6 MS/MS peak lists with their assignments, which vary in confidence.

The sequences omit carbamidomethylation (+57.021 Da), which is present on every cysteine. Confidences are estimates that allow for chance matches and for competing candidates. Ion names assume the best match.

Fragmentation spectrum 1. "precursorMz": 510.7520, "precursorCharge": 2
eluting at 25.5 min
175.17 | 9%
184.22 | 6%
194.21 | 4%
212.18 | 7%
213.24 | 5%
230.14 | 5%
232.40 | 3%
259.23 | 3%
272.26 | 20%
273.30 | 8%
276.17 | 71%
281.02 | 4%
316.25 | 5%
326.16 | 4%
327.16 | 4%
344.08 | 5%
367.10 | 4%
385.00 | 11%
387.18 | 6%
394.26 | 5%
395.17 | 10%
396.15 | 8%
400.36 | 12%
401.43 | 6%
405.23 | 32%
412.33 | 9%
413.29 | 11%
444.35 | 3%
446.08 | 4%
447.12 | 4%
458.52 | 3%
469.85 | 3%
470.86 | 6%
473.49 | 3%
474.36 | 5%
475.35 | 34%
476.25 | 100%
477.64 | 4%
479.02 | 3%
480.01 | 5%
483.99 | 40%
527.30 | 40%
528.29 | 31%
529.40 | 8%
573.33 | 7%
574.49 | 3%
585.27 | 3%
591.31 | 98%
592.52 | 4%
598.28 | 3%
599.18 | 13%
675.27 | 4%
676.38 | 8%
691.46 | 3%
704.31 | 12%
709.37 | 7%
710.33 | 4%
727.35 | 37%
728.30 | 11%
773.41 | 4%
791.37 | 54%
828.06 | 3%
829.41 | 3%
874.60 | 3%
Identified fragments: {"175.17": "y1+", "276.17": "y2+", "405.23": "y3+", "476.25": "y4+", "591.31": "y5+", "704.31": "y6+", "791.37": "y7+", "230.14": "b2+", "259.23": "y2-NH3+", "573.33": "y5-H2O+", "773.41": "y7-H2O+", "212.18": "b2-H2O+", "412.33": "b4-H2O+", "413.29": "b4-NH3+", "527.30": "b5-H2O+", "598.28": "b6-H2O+", "599.18": "b6-NH3+", "727.35": "b7-H2O+", "829.41": "b8-NH3+", "574.49": "y5-H2O+ isotope"}
Leading candidate: QTSLDAETR, 99%
Monoisotopic mass: 1019.4884 Da; Bonds covered: 7 of 8

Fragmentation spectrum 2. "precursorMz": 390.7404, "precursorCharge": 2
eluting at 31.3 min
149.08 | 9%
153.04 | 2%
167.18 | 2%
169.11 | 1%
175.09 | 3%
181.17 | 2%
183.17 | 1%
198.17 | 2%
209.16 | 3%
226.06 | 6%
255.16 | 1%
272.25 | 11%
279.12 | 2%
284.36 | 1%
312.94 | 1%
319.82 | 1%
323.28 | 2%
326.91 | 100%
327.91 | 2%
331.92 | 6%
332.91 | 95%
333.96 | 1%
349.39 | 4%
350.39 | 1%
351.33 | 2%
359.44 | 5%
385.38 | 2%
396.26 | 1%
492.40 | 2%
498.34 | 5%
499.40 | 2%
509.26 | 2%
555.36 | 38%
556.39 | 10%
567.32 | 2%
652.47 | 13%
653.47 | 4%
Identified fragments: {"175.09": "y1+", "272.25": "y2+", "359.44": "y3+", "555.36": "y5+", "652.47": "y6+", "326.91": "y6++", "323.28": "b3+", "209.16": "b2-NH3+", "198.17": "a2+", "556.39": "y5+ isotope", "653.47": "y6+ isotope"}
Leading candidate: KPPVSPR, 90%
Monoisotopic mass: 779.4654 Da; Bonds covered: 6 of 6

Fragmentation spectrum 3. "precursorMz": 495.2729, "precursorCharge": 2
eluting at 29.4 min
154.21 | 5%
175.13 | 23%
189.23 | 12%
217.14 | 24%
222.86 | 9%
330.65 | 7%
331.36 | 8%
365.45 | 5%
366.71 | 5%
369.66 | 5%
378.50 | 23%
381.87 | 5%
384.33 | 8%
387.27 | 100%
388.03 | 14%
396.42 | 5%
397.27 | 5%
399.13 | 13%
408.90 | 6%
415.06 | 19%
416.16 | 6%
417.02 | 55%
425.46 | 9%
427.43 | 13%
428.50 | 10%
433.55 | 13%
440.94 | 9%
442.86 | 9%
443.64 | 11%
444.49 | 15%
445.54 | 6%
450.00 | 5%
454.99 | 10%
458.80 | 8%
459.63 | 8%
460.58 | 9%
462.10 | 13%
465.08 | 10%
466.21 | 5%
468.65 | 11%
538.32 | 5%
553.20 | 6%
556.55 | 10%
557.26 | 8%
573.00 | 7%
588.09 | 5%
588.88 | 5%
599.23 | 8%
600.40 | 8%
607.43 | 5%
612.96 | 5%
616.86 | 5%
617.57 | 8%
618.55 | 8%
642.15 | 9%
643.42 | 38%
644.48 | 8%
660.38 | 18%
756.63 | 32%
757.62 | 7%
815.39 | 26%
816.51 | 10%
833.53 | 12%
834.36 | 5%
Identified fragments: {"175.13": "y1+", "331.36": "y2+", "660.38": "y5+", "330.65": "y5++", "387.27": "y6++", "217.14": "b2+", "417.02": "b4+", "815.39": "b7+", "816.51": "b7+ isotope"}
Leading candidate: SEISELRR, 85%
Monoisotopic mass: 988.5302 Da; Bonds covered: 5 of 7

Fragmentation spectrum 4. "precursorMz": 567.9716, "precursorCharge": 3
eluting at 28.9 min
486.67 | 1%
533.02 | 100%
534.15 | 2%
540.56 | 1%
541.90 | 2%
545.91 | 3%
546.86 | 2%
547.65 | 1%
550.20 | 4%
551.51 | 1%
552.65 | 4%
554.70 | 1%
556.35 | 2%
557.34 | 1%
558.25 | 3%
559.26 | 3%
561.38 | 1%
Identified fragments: -
Leading candidate: none found

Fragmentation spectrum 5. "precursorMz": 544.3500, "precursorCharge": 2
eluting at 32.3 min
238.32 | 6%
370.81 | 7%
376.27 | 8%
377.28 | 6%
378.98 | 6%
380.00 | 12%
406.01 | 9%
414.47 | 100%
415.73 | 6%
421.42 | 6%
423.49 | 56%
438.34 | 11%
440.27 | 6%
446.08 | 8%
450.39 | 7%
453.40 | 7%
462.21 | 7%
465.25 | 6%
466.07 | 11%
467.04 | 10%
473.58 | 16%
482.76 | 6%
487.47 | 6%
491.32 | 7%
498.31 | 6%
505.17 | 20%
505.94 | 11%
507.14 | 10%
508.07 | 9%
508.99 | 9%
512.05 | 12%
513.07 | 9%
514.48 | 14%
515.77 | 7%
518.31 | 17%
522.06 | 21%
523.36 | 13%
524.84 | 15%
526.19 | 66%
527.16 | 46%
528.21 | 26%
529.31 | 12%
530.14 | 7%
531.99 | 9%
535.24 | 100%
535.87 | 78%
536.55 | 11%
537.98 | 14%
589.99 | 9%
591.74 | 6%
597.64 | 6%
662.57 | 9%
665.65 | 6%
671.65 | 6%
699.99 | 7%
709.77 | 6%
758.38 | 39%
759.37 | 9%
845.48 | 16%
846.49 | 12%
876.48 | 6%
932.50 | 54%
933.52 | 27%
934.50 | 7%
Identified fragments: -
Leading candidate: no reliable match

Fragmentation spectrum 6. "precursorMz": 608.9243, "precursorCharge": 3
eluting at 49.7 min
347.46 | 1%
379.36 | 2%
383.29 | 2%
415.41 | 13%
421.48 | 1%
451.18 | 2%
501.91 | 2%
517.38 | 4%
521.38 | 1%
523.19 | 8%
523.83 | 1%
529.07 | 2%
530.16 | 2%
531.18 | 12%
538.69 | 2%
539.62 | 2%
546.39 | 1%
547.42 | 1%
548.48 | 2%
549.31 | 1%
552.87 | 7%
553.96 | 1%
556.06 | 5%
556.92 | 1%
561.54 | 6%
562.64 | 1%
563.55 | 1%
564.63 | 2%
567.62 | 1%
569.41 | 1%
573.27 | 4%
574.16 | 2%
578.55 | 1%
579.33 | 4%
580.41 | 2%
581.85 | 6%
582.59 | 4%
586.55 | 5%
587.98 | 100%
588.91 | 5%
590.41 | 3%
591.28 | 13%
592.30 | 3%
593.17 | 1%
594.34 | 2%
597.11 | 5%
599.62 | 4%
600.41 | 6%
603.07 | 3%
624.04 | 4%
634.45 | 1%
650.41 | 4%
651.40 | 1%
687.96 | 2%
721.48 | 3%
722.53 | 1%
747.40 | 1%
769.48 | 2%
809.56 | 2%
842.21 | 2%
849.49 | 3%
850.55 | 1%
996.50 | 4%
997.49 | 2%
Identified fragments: {"579.33": "y4+", "650.41": "y5+", "721.48": "y6+", "849.49": "y8+", "996.50": "y9+", "415.41": "b7++", "517.38": "b9++", "552.87": "b10++", "587.98": "b11++", "687.96": "b13++", "651.40": "y5+ isotope", "722.53": "y6+ isotope", "850.55": "y8+ isotope", "997.49": "y9+ isotope"}
Leading candidate: T[+79.9663]DAQM[+15.9949]ADFGAAAQYLR, 85%
Monoisotopic mass: 1823.7550 Da; Bonds covered: 7 of 15

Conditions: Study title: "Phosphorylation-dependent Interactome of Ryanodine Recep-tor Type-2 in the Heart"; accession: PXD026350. The biological source of the sample is Mus musculus. Conditions of this sample: material: heart ventricle lysate; treatment: no antibody (beads only). Protein digestion was performed with trypsin. Spectra were recorded on LTQ Orbitrap Discovery using CID fragmentation. Fragment m/z values are accurate only to about 0.5.